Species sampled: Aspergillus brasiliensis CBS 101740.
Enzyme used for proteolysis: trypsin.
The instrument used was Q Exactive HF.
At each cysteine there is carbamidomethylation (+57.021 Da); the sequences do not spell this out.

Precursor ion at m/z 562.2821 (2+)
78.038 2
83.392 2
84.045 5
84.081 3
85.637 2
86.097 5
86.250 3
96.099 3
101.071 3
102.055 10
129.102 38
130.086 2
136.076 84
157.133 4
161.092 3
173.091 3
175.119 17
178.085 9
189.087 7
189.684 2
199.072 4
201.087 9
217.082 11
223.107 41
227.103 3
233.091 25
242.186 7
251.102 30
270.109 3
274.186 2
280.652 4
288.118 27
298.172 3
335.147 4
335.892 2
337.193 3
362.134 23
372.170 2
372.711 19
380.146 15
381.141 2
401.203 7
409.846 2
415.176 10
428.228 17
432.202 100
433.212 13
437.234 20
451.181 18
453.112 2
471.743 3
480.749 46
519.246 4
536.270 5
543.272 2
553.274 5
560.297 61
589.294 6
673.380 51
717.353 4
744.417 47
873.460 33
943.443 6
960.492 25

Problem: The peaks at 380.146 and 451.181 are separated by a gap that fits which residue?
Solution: The peaks are 71.035 apart, matching alanine (A) with residue mass 71.037.

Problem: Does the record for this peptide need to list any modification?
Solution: No modifications to list.

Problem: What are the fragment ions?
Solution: 175.119 y1 | 335.147 y2 | 432.202 y3 | 560.297 y4 | 280.652 y4^2 | 673.380 y5 | 337.193 y5^2 | 744.417 y6 | 372.711 y6^2 | 873.460 y7 | 437.234 y7^2 | 960.492 y8 | 480.749 y8^2 | 251.102 b2 | 380.146 b3 | 451.181 b4 | 415.176 y3-NH3 | 543.272 y4-NH3 | 428.228 y7-H2O^2 | 471.743 y8-H2O^2 | 233.091 b2-H2O | 362.134 b3-H2O | 223.107 a2 | 553.274 p-H2O^2 | 173.091 int(EA-CO) | 189.087 int(SE-CO) | 199.072 int(SE-H2O) | 201.087 int(EA) | 217.082 int(SE) | 242.186 int(LK) | 270.109 int(SEA-H2O) | 288.118 int(SEA) | 401.203 int(SEAL) | 84.045 Imm-E-H2O | 84.081 Imm-K-NH3 | 86.097 Imm-L/I | 102.055 Imm-E | 136.076 Imm-Y

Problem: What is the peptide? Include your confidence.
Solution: YSEALKPCR [secure]

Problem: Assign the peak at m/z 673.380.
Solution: m/z 673.380 is assigned as y5, that is, the last 5 residues (LKPCR), charge 1+.

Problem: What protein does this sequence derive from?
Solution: Nephrocystin 3-like N-terminal domain-containing protein (ASPBRDRAFT_211648, A0A1L9U3L0), residues 1318 to 1326.

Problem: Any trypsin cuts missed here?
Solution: Zero missed sites.

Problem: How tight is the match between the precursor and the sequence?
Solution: The m/z should be 562.2819 in theory, so the error is +0.4 ppm.